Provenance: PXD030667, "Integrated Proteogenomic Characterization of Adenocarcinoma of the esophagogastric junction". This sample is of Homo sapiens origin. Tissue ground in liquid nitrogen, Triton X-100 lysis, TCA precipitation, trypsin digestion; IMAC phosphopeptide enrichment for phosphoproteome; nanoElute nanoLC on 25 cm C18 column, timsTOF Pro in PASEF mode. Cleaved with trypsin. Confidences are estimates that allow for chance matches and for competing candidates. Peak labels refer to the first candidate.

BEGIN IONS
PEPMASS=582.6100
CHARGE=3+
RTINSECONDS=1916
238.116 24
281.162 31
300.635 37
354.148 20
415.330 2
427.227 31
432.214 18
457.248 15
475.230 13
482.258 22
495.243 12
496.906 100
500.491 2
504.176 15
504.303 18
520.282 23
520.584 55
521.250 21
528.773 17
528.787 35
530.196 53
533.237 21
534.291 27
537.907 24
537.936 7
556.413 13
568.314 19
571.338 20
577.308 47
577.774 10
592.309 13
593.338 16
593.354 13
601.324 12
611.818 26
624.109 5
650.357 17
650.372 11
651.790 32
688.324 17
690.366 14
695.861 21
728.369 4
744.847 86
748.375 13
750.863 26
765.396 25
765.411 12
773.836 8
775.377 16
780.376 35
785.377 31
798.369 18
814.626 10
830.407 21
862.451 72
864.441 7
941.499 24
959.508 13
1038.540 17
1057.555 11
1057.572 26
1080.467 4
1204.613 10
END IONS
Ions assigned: y5 593.354; y6 +G 650.372; y7 +D 765.396; y8 +P 862.451; y9 +P 959.508; y10++ +P 528.787; y11++ +P 577.308; y14++ +PAS[Phospho] 744.847; y14+++ 496.906; y15++ +A 780.376; y15+++ 520.584; y7-NH3 748.375; y9-H2O 941.499; y10-H2O 1038.540; y11-H2O++ 568.314; y12-H3PO4++ 611.818; y14-H3PO4++ 695.861; b7-H3PO4 592.309; internal PAS[Phospho]PP 530.196
Proposed peptides:
* SVAPAS[Phospho]PPPPDGPLAHR [confident, 99%]
Modified residues: phosphorylation on S6 | Formula: C74H117N22O25P | Monoisotopic mass: 1744.8298 Da | Precursor error: -12.4 ppm | Bond coverage: 9 of 16 | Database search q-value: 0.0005 | From protein: Protein FAM83E (FAM83E, Q2M2I3) | Organism: Homo sapiens